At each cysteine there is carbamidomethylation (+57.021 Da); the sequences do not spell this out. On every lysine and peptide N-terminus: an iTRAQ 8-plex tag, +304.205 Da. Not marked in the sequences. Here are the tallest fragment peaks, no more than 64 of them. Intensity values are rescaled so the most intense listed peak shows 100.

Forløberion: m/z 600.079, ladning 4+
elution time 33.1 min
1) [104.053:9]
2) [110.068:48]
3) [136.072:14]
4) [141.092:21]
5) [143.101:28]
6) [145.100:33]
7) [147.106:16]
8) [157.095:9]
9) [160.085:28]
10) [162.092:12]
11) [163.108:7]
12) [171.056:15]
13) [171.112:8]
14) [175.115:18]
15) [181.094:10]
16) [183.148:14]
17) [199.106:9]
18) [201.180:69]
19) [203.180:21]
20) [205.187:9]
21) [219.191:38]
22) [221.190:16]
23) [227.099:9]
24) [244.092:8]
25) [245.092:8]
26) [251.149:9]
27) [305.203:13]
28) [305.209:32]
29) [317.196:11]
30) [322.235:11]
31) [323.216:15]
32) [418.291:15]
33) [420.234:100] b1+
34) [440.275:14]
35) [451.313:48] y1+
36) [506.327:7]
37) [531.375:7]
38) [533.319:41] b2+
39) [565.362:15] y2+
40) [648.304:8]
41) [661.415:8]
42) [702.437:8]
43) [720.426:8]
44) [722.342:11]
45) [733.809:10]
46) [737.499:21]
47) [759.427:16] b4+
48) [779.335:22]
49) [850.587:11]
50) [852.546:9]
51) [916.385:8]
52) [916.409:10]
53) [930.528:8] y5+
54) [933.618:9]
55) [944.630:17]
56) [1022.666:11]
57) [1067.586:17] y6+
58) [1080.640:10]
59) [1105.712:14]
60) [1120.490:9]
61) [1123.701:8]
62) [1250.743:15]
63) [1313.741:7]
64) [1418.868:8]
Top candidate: DLPETLDELHLDHNK (confidence 70%); else DLPETLNELHLDHNK selected as M+1 (confidence 20%)
The evidence is split between these peptides.
Neutral mass: 2396.287 Da

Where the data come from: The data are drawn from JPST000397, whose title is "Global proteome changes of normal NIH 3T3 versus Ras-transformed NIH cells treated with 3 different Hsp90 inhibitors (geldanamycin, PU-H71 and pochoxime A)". Taxon: Mus musculus. Sample details: material: cultured fibroblast cells; time: 24 h treatment; medium: DMEM with 10% fetal bovine serum; mixed in run: normal NIH-3T3 and Ras-transformed NIH-3T3 cells treated with vehicle (DMSO), geldanamycin, PU-H71 or pochoxime A. Proteins were cut into peptides with trypsin. Note that the instrument was TripleTOF 5600.